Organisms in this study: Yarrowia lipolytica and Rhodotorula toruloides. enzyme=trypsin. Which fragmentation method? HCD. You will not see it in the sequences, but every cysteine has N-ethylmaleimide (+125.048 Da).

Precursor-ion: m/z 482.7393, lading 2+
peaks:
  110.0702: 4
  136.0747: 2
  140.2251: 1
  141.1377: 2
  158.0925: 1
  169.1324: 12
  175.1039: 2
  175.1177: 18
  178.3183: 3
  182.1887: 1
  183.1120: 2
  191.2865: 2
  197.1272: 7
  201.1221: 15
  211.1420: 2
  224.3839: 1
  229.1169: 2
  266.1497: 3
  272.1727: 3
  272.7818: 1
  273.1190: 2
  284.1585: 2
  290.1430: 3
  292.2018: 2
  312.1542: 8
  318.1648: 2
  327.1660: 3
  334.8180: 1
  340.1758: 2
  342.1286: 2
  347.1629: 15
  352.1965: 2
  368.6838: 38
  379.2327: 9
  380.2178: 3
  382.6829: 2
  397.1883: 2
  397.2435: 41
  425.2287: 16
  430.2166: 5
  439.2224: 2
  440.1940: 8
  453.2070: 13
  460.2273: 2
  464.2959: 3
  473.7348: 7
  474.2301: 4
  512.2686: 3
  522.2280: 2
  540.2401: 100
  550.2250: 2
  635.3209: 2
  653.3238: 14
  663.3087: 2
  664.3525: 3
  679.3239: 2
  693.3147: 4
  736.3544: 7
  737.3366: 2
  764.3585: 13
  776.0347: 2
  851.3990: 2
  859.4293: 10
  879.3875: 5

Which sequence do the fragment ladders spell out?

The 2+ precursor ion, m/z 482.7393, has neutral mass 963.464 Da.

Series: y; read from: C-terminus; start: water plus a proton (19.018):
y1 175.1177: +156.0999 = R
y2 290.1430: +115.0253 = D
y3 453.2070: +163.0640 = Y
y4 540.2401: +87.0331 = S
y5 653.3238: +113.0837 = L/I
y6 736.3544: +83.0306 = T(-18.01)
Gap from the last y ion to MH+: 228.12 = maybe D + L/I, or E + V; order not shown

Start at 1.007 (a proton) and follow the b series from the N-terminus:
b2 229.1169: +228.1096 = maybe D + L/I, or E + V, or M + P; order not shown
b3 312.1542: +83.0373 = T(-18.01)
b5 512.2686: +200.1144 = maybe L/I + S, or T + V; order not shown
The gap from the last b ion to the whole peptide (MH+, less water) is 434.19, which corresponds to an open gap

Together the steps give [228.1096 Da]T[Dehydrated]LSYDR, with each open stretch written as its mass. L is written for L/I.

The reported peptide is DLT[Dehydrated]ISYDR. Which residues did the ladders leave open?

228.1096 Da is DL, whose residues add up to 228.111.
Whole peptide: calculated 963.466 Da, measured 963.464.

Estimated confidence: 0.90
Assigned peaks: immonium Y at 136.0747, y1-NH3 at 158.0925, int(LT[Dehydrated]-CO) at 169.1324, y1 at 175.1177, int(LT[Dehydrated]) at 197.1272, a2 at 201.1221, b2 at 229.1169, y2-NH3 at 273.1190, a3 at 284.1585, y2 at 290.1430, b3 at 312.1542, y5-H2O^2 at 318.1648, y5^2 at 327.1660, y6^2 at 368.6838, int(LT[Dehydrated]IS) at 397.2435, y7^2 at 425.2287, y3 at 453.2070, prec-H2O^2 at 473.7348, prec-NH3^2 at 474.2301, b5 at 512.2686, y4-H2O at 522.2280, y4 at 540.2401, y5-H2O at 635.3209, y5 at 653.3238, y6 at 736.3544